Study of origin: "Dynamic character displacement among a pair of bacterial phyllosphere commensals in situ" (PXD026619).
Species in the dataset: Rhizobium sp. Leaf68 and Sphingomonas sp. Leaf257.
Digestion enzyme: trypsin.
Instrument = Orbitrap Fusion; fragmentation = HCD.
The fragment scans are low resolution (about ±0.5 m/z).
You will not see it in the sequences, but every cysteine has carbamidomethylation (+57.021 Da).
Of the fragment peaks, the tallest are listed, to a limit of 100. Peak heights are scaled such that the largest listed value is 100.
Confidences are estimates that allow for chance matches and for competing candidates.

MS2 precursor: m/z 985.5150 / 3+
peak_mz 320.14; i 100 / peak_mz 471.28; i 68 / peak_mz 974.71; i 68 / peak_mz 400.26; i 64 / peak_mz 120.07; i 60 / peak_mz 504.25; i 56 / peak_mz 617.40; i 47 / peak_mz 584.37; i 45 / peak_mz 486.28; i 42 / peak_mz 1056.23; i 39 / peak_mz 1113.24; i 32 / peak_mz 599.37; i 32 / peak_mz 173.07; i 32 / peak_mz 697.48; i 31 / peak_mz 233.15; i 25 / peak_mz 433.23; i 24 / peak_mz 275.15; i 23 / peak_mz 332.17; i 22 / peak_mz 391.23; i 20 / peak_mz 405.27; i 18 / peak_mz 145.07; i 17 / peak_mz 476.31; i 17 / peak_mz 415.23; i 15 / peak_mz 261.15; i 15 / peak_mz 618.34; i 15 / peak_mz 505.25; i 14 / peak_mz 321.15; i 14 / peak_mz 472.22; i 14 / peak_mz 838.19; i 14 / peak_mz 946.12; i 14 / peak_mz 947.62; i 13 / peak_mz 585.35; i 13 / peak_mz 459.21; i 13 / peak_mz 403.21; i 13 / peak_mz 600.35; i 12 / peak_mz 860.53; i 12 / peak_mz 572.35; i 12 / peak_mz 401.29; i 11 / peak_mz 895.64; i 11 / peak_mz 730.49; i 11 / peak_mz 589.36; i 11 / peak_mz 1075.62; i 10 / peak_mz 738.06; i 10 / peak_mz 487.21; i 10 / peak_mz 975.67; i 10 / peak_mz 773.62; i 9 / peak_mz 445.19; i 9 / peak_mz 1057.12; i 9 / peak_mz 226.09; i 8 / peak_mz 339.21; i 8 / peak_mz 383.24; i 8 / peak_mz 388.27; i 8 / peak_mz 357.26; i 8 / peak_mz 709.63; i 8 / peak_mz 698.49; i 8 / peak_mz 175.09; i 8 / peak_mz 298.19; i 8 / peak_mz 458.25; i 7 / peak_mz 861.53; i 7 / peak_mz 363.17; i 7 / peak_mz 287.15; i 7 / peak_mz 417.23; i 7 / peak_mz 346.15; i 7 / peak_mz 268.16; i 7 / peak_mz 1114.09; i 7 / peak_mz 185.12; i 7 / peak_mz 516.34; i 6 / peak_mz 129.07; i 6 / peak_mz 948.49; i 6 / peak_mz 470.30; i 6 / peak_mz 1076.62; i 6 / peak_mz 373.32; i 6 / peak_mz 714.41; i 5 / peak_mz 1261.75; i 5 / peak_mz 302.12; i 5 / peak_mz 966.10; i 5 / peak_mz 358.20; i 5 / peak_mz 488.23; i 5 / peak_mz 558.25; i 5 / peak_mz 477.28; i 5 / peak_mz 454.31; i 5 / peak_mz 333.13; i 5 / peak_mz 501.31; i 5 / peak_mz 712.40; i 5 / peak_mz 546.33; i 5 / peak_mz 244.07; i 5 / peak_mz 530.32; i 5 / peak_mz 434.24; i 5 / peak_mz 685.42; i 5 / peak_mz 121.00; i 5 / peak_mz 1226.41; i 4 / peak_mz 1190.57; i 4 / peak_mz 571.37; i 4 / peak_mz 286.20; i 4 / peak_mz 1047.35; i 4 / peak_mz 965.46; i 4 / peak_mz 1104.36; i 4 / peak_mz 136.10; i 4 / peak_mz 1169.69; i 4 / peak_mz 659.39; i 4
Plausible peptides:
#1 TAFIALINYGTDEAGKVDQSYIIAPQR [near certain, 99%]
Modifications: none; Molecular formula: C133H208N34O42; Theoretical neutral mass: 2953.5185 Da; Error: +1.6 ppm; Matched intensity: 73%; Bond coverage: 22 of 26; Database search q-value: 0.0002; Neutral mass: 2953.523 Da; Residues whose order the peaks leave open: T1-A2, G15-V17, P25-Q26
What each peak is: {"imm F": 120.07, "imm Y": 136.10, "a2": 145.07, "b2": 173.07, "y1": 175.09, "y2-NH3": 286.20, "b3-H2O": 302.12, "b3": 320.14, "y3-NH3": 383.24, "y3": 400.26, "y3 iso1": 401.29, "a4": 405.27, "b4-H2O": 415.23, "b4": 433.23, "b4 iso1": 434.24, "y4-NH3": 454.31, "y4": 471.28, "y4 iso1": 472.22, "a5": 476.31, "b5-H2O": 486.28, "b5-H2O iso1": 487.21, "b5": 504.25, "b5 iso1": 505.25, "y5": 584.37, "y5 iso1": 585.35, "a6": 589.36, "b6-H2O": 599.37, "b6-H2O iso1": 600.35, "b6": 617.40, "b6 iso1": 618.34, "y6": 697.48, "y6 iso1": 698.49, "b7-H2O": 712.40, "b7": 730.49, "y13++": 738.06, "y14++": 773.62, "y15++": 838.19, "y7": 860.53, "y7 iso1": 861.53, "y16++": 895.64, "y17++": 946.12, "y8": 947.62, "y8 iso1": 948.49, "y18++": 974.71, "y19++": 1056.23, "y9": 1075.62, "y9 iso1": 1076.62, "y20++": 1113.24, "y21++": 1169.69, "y10": 1190.57, "y23++": 1261.75}